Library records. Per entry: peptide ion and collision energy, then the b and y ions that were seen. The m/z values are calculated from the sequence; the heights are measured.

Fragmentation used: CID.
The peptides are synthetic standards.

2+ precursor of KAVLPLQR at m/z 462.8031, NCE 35
175.119 31 y1
200.139 64 b2
206.650 1 b4++
255.176 2 b5++
257.161 17 y4++
299.208 78 b3
303.178 12 y2
311.718 1 b6++
313.703 53 y5++
363.237 4 y6++
375.747 2 b7++
412.292 360 b4
416.262 17 y3
509.345 8 b5
513.314 999 y4
622.429 24 b6
626.398 491 y5
725.467 621 y6
750.487 32 b7
796.504 796 y7

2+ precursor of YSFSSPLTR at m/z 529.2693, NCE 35
175.119 27 y1
243.655 3 y4++
251.103 368 b2
276.167 21 y2
287.171 8 y5++
389.251 26 y3
398.171 47 b3
404.222 214 y7++
447.738 12 y8++
485.203 155 b4
486.303 589 y4
572.235 81 b5
573.336 480 y5
660.367 660 y6
669.288 3 b6
782.372 9 b7
807.436 999 y7
883.420 13 b8
894.468 134 y8

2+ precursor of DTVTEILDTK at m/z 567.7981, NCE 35
217.082 96 b2
248.160 124 y2
316.150 81 b3
363.187 589 y3
410.227 11 y7++
417.198 130 b4
459.761 155 y8++
476.271 273 y4
510.285 57 y9++
546.241 101 b5
589.356 248 y5
659.325 190 b6
718.398 306 y6
772.409 426 b7
819.446 999 y7
887.436 88 b8
918.514 426 y8
988.483 42 b9
1019.562 1 y9

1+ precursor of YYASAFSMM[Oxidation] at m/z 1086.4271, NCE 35
327.134 33 b2
384.126 220 y3
398.171 95 b3
485.203 54 b4
531.194 999 y4
556.240 162 b5
602.231 361 y5
689.263 558 y6
703.309 732 b6
760.300 659 y7
790.341 321 b7
921.381 967 b8
923.364 58 y8

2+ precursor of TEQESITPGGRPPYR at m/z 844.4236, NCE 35
338.182 6 y2
359.156 32 b3
401.720 4 y7++
435.235 18 y3
450.246 74 y8++
488.199 55 b4
500.770 50 y9++
532.288 695 y4
557.312 93 y10++
575.231 32 b5
578.783 82 b11++
600.828 751 y11++
627.310 5 b12++
665.349 50 y12++
688.315 49 b6
688.389 49 y5
729.378 999 y13++
745.410 63 y6
757.368 12 b14++
789.362 56 b7
793.900 28 y14++
802.432 66 y7
886.415 14 b8
899.485 238 y8
943.437 5 b9
1000.458 111 b10
1000.532 111 y9
1113.616 46 y10
1156.559 574 b11
1200.648 35 y11
1329.691 8 y12
1457.750 4 y13
1513.728 152 b14

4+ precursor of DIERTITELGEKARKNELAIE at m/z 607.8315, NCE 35
229.118 46 b2
261.145 90 y2
308.158 15 b5++
332.182 18 y3
348.533 3 y9+++
358.161 16 b3
364.701 38 b6++
391.231 15 y10+++
408.727 10 y7++
415.224 52 b7++
434.245 15 y11+++
445.266 14 y4
453.253 12 y12+++
462.581 16 b12+++
479.746 56 b8++
486.260 14 b13+++
486.777 13 y8++
490.947 175 y13+++
514.262 54 b4
522.296 47 y9++
536.288 57 b9++
538.293 21 b14+++
564.798 881 b10++
567.644 151 y15+++
580.992 29 b15+++
586.343 65 y10++
615.310 89 b5
619.006 5 b16+++
629.320 17 b11++
639.021 6 y17+++
650.865 41 y11++
662.020 34 b17+++
679.375 576 y12++
688.351 25 y6
691.055 306 y18+++
699.715 486 b18+++
723.394 999 b19+++
728.394 954 b6
728.886 580 b13++
734.069 821 y19+++
735.917 125 y13++
800.439 192 y14++
806.936 26 b14++
816.446 6 y7
829.441 50 b7
850.963 449 y15++
870.984 7 b15++
907.505 4 y16++
958.484 230 b8
972.547 3 y8
992.527 7 b17++
1043.584 5 y9
1049.069 16 b18++
1071.568 20 b9
1084.587 7 b19++
1100.600 2 y19++
1128.589 7 b10
1171.679 1 y10
1257.632 22 b11
1300.722 1 y11
1385.727 1 b12

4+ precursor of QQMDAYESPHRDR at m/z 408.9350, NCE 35
175.119 56 y1
195.107 18 y4+++
223.627 11 y3++
256.468 24 y6+++
257.124 28 b2
290.146 25 y2
292.157 13 y4++
299.483 43 y7+++
340.683 122 y5++
353.837 321 y8+++
377.516 165 y9+++
384.199 281 y6++
388.165 159 b3
415.858 40 y10+++
446.247 17 y3
448.531 999 b11+++
448.720 999 y7++
459.539 74 y11+++
486.874 61 b12+++
502.225 31 y12+++
503.192 127 b4
530.252 301 y8++
565.771 51 y9++
574.229 283 b5
583.306 14 y4
594.243 3 b10++
623.284 98 y10++
672.294 7 b11++
688.804 15 y11++
729.807 10 b12++
737.292 31 b6
767.391 1 y6
866.335 5 b7
953.367 2 b8

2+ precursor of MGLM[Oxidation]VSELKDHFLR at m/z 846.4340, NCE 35
288.203 18 y2
302.153 24 b3
435.271 56 y3
449.189 34 b4
503.259 17 b9++
529.293 3 y8++
548.257 29 b5
560.772 7 b10++
572.330 532 y4
622.343 19 y10++
629.302 14 b11++
635.289 5 b6
687.357 207 y5
695.861 103 y11++
702.836 15 b12++
752.403 50 y12++
759.378 15 b13++
780.914 55 y13++
815.452 999 y6
877.416 40 b8
928.536 127 y7
1005.511 28 b9
1057.579 137 y8
1120.538 200 b10
1144.611 263 y9
1243.679 73 y10
1257.597 19 b11
1390.715 5 y11
1404.665 12 b12
1503.799 1 y12
1517.749 39 b13

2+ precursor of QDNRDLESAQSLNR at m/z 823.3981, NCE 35
244.093 1 b2
289.162 11 y2
358.136 2 b3
388.206 1 y7++
402.246 6 y3
436.199 1 b7++
479.715 5 b8++
489.278 18 y4
509.270 3 y9++
514.237 12 b4
515.233 7 b9++
566.783 3 y10++
579.263 2 b10++
617.337 15 y5
622.779 5 b11++
629.264 64 b5
644.834 14 y11++
679.321 3 b12++
688.374 21 y6
701.855 999 y12++
736.342 3 b13++
742.348 12 b6
759.369 25 y13++
775.406 132 y7
871.390 53 b7
904.448 26 y8
958.422 6 b8
1017.532 110 y9
1029.460 8 b9
1132.559 45 y10
1157.518 14 b10
1244.550 4 b11
1288.660 1 y11
1357.634 9 b12
1402.703 1 y12
1471.677 14 b13
1517.730 2 y13

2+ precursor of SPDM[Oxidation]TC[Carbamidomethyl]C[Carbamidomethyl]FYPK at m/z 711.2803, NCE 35
244.166 864 y2
300.119 201 b3
407.229 594 y3
437.683 4 y6++
447.154 184 b4
488.207 18 y7++
548.202 149 b5
554.297 216 y4
561.724 100 y8++
619.238 261 y9++
667.764 973 y10++
714.328 35 y5
868.263 78 b7
874.359 746 y6
975.406 999 y7
1015.332 309 b8
1122.442 366 y8
1178.395 982 b9
1237.469 359 y9
1275.448 36 b10
1334.521 4 y10

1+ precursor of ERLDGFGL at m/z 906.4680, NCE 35
286.151 93 b2
336.192 38 y3
393.213 8 y4
399.235 25 b3
508.240 7 y5
514.262 999 b4
571.283 18 b5
621.324 29 y6
718.352 20 b6
775.373 259 b7
777.425 484 y7